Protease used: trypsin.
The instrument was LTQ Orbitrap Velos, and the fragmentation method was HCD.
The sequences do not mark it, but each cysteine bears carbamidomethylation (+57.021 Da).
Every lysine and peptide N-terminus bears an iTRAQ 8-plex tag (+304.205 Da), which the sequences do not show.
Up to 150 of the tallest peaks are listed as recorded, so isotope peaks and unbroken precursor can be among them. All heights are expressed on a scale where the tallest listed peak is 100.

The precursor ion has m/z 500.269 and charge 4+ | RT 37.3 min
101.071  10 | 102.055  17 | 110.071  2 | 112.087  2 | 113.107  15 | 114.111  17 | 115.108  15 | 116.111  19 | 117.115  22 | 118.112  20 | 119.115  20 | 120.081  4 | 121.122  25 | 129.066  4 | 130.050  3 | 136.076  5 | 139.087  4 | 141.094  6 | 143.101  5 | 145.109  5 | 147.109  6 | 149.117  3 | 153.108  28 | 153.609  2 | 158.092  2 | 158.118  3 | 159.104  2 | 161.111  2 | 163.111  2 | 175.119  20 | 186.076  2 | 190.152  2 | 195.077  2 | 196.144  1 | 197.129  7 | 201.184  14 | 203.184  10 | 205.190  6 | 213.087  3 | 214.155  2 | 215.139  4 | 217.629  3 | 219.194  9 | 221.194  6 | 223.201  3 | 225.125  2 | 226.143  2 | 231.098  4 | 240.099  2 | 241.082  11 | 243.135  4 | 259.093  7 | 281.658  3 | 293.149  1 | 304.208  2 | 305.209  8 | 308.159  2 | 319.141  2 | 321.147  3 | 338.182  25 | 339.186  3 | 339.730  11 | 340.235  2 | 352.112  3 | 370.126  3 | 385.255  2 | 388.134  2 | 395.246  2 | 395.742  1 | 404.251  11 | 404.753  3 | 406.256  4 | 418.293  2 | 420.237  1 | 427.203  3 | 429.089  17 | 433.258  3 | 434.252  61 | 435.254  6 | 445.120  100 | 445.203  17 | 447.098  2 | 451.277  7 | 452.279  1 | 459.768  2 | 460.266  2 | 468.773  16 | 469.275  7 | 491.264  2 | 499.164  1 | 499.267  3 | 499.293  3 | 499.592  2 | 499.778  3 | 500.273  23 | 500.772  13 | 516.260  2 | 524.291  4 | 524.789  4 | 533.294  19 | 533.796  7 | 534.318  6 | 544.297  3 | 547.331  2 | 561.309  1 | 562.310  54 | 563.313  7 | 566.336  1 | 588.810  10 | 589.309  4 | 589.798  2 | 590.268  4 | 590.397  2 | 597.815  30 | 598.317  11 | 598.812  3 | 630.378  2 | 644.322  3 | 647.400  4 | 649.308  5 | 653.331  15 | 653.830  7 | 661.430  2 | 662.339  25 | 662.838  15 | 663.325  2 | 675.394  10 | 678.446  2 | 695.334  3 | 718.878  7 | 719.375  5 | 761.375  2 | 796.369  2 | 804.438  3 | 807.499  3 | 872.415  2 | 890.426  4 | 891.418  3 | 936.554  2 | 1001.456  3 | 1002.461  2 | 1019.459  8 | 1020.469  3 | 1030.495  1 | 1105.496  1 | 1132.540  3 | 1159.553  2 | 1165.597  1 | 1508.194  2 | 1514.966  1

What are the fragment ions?
y(1)	175.119
y(2)²⁺	304.208
y(3)	678.446
y(3)²⁺	339.730
y(4)	807.499
y(4)²⁺	404.251
y(5)	936.554
y(5)²⁺	468.773
y(6)²⁺	533.294
y(7)²⁺	597.815
y(8)²⁺	662.339
y(9)²⁺	718.878
b(1)	434.252
b(2)	562.310
b(3)	675.394
b(4)	804.438
y(1)-NH3	158.092
y(2)-NH3	590.397
y(3)-NH3	661.430
y(4)-H2O²⁺	395.246
y(4)-NH3²⁺	395.742
y(5)-H2O²⁺	459.768
y(5)-NH3²⁺	460.266
y(6)-H2O²⁺	524.291
y(7)-H2O²⁺	588.810
y(8)-H2O²⁺	653.331
b(2)-H2O	544.297
a(1)	406.256
a(2)	534.318
a(3)	647.400
parent⁴⁺	500.273
int(LE-CO)	215.139
int(LE-H2O)	225.125
int(EE-CO)	231.098
int(EE-H2O)	241.082
int(LE)	243.135
int(EE)	259.093
int(EEE-H2O)	370.126
int(EEE)	388.134
imm Q	101.071
imm E	102.055
imm R-NH3	112.087
tag ion	305.209
tag reporter	113.107
tag reporter	114.111
tag reporter	115.108
tag reporter	116.111
tag reporter	117.115
tag reporter	118.112
tag reporter	119.115
tag reporter	121.122
y(3)²⁺ 13C	340.235
y(4)²⁺ 13C	404.753
b(1) 13C	435.254
y(5)²⁺ 13C	469.275
y(6)-H2O²⁺ 13C	524.789
y(6)²⁺ 13C	533.796
b(2) 13C	563.313
y(7)-H2O²⁺ 13C	589.309
y(7)²⁺ 13C	598.317
y(7)²⁺ 13C2	598.812
y(8)-H2O²⁺ 13C	653.830
y(8)²⁺ 13C	662.838
y(9)²⁺ 13C	719.375

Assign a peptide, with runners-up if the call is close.
1. EQLEEEEEAKR	almost certain

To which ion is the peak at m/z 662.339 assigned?
The ion observed at m/z 662.339 is y(8)²⁺. It represents the last 8 residues (EEEEEAKR), charge 2+.